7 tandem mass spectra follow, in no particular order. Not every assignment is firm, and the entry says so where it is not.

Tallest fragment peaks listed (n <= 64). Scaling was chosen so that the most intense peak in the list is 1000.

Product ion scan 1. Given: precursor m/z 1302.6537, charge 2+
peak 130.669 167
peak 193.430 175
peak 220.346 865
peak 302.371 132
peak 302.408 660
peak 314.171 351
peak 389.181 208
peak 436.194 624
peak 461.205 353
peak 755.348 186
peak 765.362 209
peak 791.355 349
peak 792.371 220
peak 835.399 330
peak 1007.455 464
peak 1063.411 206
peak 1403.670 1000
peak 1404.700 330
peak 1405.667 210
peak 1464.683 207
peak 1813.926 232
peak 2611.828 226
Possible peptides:
  DVVM(ox)TQTPLSLPVSLGDQASISC(cam)R(me) [0.40]
  something unlisted [0.60]
Peak assignments:
ion	m/z
y3	436.194
y7	835.399
y9	1007.455
y13	1403.670
y17	1813.926
b3	314.171
b4	461.205
b7	791.355

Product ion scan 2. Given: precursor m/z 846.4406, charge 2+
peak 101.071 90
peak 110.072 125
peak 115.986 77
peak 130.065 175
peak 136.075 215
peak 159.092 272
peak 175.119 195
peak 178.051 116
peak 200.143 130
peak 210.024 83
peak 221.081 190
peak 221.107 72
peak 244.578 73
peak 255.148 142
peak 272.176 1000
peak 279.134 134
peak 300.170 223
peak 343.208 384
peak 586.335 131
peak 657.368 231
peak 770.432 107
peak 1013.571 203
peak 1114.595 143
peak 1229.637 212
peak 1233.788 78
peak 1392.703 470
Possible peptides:
  WIYDTSK(fo)LASGVPAR [0.85]
  something unlisted [0.15]
Peak assignments:
ion	m/z
y1	175.119
y3	343.208
y6	586.335
y7	657.368
y10	1013.571
y12	1229.637
y13	1392.703
b2	300.170
a2	272.176
Imm-Y	136.075
Imm-W	159.092

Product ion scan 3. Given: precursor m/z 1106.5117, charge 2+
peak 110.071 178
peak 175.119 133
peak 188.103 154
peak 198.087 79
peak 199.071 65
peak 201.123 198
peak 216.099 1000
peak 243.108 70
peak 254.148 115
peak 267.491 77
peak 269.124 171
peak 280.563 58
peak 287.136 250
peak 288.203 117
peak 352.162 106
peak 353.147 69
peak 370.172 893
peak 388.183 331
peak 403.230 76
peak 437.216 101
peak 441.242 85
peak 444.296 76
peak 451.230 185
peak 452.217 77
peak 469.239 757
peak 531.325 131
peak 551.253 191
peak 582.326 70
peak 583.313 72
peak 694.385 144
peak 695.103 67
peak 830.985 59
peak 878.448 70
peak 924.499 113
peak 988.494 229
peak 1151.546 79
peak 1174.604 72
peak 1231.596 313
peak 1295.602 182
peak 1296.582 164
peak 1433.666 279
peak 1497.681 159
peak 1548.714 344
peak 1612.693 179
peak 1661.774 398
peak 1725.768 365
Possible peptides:
  NTATVLDSDGSYFM(ox)YSK(fo)LR [0.90]
Peak assignments:
ion	m/z
y1	175.119
y2	288.203
y3	444.296
y4	531.325
y5	694.385
y7	988.494
y8	1151.546
y10	1295.602
y12	1497.681
y13	1612.693
y14	1725.768
b2	216.099
b3	287.136
b4	388.183
y7-CH4SO	924.499
y12-CH4SO	1433.666
y14-CH4SO	1661.774
b2-H2O	198.087
b2-NH3	199.071
b3-H2O	269.124
b4-H2O	370.172
b5-H2O	469.239
b6-H2O	582.326
b6-NH3	583.313
a2	188.103
internal TV	201.123

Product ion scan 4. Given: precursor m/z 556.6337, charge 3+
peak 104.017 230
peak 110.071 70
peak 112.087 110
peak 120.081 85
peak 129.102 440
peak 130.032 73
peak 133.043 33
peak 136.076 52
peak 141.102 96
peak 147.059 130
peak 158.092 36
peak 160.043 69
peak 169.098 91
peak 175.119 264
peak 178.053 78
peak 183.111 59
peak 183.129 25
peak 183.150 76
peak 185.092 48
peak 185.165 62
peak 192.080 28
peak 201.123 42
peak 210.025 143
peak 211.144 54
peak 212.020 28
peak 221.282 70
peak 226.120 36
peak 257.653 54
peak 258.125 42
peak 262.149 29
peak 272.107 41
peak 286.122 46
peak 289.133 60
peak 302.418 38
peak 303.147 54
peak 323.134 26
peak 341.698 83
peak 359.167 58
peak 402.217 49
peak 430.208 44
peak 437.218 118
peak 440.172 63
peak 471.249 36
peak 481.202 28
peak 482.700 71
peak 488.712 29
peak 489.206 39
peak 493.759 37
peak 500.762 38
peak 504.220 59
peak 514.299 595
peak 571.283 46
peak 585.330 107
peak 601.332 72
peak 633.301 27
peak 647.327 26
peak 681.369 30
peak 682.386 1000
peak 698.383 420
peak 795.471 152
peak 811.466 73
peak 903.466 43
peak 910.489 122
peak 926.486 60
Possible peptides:
  C(cam)K(me)VNNKDLPAPIER [0.80]
  C(cam)KVNNK(me)DLPAPIER [0.05]
  something unlisted [0.15]
Same sequence; the site is what is uncertain.
Peak assignments for the first candidate:
ion	m/z
y1	175.119
y4	514.299
y4++	257.653
y5	585.330
y6	682.386
y6++	341.698
y7	795.471
y8	910.489
b2	303.147
b3	402.217
b7++	437.218
b8++	493.759
y1-NH3	158.092
b2-NH3	286.122
a1	133.043
internal PA-CO	141.102
internal PA	169.098
internal LP-CO	183.150
internal LP	211.144
Imm-R-NH3	112.087

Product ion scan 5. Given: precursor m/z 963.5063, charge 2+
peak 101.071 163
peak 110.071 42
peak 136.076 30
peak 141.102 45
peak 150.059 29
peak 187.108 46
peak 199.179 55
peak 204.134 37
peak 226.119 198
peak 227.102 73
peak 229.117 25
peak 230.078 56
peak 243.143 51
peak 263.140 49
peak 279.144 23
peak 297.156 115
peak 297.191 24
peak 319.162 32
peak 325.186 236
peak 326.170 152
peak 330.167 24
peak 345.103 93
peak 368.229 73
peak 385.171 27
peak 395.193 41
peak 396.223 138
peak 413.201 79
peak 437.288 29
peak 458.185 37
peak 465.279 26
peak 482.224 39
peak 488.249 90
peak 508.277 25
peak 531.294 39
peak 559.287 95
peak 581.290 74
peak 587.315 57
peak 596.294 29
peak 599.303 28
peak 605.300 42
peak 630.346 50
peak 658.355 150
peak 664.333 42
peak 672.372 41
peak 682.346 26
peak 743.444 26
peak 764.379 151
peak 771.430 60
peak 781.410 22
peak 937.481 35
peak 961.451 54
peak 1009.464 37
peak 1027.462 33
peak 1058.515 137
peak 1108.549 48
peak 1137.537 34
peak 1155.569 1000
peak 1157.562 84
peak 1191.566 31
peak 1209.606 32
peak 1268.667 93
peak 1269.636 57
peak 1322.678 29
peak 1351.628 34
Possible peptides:
  APQVYVLPPPAEEMTK(fo)K [0.50]
  APQVYVLPPPAEEMTKK(fo) [0.35]
  something unlisted [0.15]
Same sequence; the site is what is uncertain.
Peak assignments for the first candidate:
ion	m/z
y5	664.333
y9	1058.515
y10	1155.569
y11	1268.667
b3	297.156
b4	396.223
b5	559.287
b6	658.355
b3-H2O	279.144
a2	141.102
a4	368.229
a5	531.294
internal PQ	226.119
internal VY	263.140
internal PQV	325.186
internal PPAE	395.193
internal PQVY	488.249
internal PQVYV	587.315
Imm-Q	101.071
Imm-Y	136.076

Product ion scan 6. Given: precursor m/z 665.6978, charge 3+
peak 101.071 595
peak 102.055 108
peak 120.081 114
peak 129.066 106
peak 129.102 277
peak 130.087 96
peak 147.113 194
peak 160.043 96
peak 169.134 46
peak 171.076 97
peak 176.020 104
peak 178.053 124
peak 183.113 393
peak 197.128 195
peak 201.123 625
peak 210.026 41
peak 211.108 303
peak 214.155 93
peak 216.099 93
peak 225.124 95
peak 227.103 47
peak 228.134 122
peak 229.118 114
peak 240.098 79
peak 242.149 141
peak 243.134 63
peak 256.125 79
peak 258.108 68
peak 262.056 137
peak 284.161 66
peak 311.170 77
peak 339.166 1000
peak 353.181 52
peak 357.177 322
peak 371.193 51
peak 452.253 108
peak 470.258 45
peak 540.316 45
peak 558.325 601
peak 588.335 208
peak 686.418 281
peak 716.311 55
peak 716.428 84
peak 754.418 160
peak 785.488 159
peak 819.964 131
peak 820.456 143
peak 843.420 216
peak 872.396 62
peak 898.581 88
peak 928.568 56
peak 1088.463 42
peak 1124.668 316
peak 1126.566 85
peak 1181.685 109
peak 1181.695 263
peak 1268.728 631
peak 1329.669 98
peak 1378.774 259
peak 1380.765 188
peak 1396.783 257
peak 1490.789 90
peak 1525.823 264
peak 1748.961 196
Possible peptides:
  EVQLQ(deam)QSGPELVKPGASVK [0.85]
  EVQLQQ(deam)SGPELVKPGASVK [0.10]
Same sequence; the site is what is uncertain.
Peak assignments for the first candidate:
ion	m/z
y1	147.113
y6	558.325
y7	686.418
y8	785.488
y9	898.581
y11	1124.668
y12	1181.685
y13	1268.728
y14	1396.783
y15	1525.823
y16++	819.964
b2	229.118
b3	357.177
b4	470.258
y1-H2O	129.102
y1-NH3	130.087
y6-H2O	540.316
y14-H2O	1378.774
y15-H2O++	754.418
y17-H2O	1748.961
b2-H2O	211.108
b3-H2O	339.166
b4-H2O	452.253
a1	102.055
a2	201.123
internal GA	129.066
internal QL-CO	214.155
internal QS	216.099
internal PE	227.103
internal VQ	228.134
internal QL	242.149
internal LQ(deam)	243.134
internal Q(deam)Q	258.108
internal QLQ(deam)	371.193
Imm-Q	101.071

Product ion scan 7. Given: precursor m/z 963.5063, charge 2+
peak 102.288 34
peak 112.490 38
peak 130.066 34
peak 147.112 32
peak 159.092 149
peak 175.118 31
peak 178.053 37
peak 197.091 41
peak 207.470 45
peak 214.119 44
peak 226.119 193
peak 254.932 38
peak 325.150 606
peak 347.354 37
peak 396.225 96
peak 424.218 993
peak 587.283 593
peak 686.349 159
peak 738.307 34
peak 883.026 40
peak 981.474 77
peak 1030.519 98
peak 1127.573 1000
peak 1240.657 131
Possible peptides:
  (fo)-APQVYVLPPPAEEMTKK [0.90]
Peak assignments:
ion	m/z
y1	147.112
y9	1030.519
y10	1127.573
y11	1240.657
b2	197.091
b3	325.150
b4	424.218
b5	587.283
b6	686.349
a4	396.225
internal PQ	226.119

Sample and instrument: Derived from Homo sapiens. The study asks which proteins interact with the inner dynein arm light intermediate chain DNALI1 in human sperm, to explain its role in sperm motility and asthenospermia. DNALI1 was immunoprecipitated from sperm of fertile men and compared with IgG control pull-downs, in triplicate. Digestion of the proteins employed trypsin. Analysis was carried out on Orbitrap Fusion. The software merged each recognised isotope cluster into one peak at charge 1.